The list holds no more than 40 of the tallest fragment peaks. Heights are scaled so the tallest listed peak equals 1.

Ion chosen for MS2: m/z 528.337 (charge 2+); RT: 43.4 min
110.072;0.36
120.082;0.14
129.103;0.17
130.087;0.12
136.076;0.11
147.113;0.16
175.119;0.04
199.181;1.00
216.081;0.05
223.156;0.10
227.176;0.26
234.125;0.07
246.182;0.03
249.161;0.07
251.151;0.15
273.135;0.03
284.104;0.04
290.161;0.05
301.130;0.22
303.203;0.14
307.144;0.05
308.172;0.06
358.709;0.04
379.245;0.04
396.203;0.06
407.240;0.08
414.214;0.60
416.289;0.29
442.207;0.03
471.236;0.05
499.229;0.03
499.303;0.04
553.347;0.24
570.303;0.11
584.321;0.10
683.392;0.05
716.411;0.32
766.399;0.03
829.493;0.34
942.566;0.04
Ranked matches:
1. LIIYHLGVK	0.99
Elemental formula: C52H86N12O11 | Matched intensity: 82% | Stretches of unproven order: none
Peak identities: 147.113 -> y1, 246.182 -> y2, 303.203 -> y3, 416.289 -> y4, 553.347 -> y5, 716.411 -> y6, 358.709 -> y6++, 829.493 -> y7, 227.176 -> b2, 129.103 -> y1-H2O, 130.087 -> y1-NH3, 199.181 -> a2, 223.156 -> internal-HL-CO, 251.151 -> internal-HL, 273.135 -> internal-YH-CO, 301.130 -> internal-YH, 308.172 -> internal-HLG, 407.240 -> internal-HLGV, 414.214 -> internal-IYH, 471.236 -> internal-YHLG, 110.072 -> imm H, 136.076 -> imm Y

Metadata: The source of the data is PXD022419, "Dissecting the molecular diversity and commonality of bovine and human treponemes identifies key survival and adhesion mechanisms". Conditions of this sample: material: cell pellet. Protein cleavage by trypsin. The instrument was Q Exactive.